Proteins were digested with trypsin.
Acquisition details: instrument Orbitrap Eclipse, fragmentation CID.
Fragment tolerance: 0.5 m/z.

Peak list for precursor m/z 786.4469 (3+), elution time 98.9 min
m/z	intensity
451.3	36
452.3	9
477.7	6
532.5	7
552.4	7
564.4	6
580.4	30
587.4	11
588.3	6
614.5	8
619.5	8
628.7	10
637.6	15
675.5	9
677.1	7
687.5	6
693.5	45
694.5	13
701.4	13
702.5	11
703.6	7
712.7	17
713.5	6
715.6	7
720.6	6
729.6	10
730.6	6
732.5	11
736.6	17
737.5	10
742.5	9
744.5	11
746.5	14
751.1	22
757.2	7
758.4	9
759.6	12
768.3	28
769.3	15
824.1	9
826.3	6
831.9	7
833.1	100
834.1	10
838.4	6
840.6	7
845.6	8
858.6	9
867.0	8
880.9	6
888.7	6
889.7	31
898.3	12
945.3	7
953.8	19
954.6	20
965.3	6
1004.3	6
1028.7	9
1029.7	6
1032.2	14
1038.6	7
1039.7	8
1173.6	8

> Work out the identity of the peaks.
451.3 → y1 +K[TMTpro]
580.4 → y2 +E
693.5 → y3 +L
840.6 → y4 +F
954.6 → y5 +N
746.5 → b5
845.6 → b6 +V
1173.6 → b9 +EQA
587.4 → b9++
759.6 → b12++ +TEN
833.1 → b13++ +F
889.7 → b14++ +L
675.5 → y3-H2O
824.1 → b13-H2O++
452.3 → y1 isotope
694.5 → y3 isotope

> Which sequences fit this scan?
[TMTpro]-VLAASVEQATENFLEK[TMTpro] (very strong, 99%)

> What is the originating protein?
Catenin alpha-1 (CTNNA1, P35221), residues 60 to 75.